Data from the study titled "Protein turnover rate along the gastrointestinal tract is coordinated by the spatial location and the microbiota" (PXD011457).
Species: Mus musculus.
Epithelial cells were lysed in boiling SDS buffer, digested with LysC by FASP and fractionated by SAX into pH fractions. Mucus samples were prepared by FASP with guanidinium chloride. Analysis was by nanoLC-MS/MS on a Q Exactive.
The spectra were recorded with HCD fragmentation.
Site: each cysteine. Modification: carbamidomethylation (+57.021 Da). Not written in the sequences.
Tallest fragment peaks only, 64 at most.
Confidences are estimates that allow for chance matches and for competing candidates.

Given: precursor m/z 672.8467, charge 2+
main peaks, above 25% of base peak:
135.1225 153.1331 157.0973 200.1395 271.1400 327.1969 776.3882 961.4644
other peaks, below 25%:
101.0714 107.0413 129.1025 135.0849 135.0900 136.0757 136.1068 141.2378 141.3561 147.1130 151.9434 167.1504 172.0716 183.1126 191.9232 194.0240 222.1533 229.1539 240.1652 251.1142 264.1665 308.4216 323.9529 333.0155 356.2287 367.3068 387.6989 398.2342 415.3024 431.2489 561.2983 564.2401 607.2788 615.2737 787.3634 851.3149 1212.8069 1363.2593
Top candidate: VGNIGQTNYASSK[+6.0201]
ID confidence: 99%
Mass error: +0.9 ppm
Intensity explained: 63%
Cleavages seen: 9 of 12
Source protein: (3R)-3-hydroxyacyl-CoA dehydrogenase (Hsd17b8, P50171)
Peak assignments: 153.1331 (y1), 240.1652 (y2), 327.1969 (y3), 398.2342 (y4), 561.2983 (y5), 776.3882 (y7), 961.4644 (y9), 157.0973 (b2), 271.1400 (b3), 135.1225 (y1-H2O), 136.1068 (y1-NH3), 222.1533 (y2-H2O), 129.1025 (a2), 172.0716 (internal-GN), 101.0714 (imm(Q)), 136.0757 (imm(Y))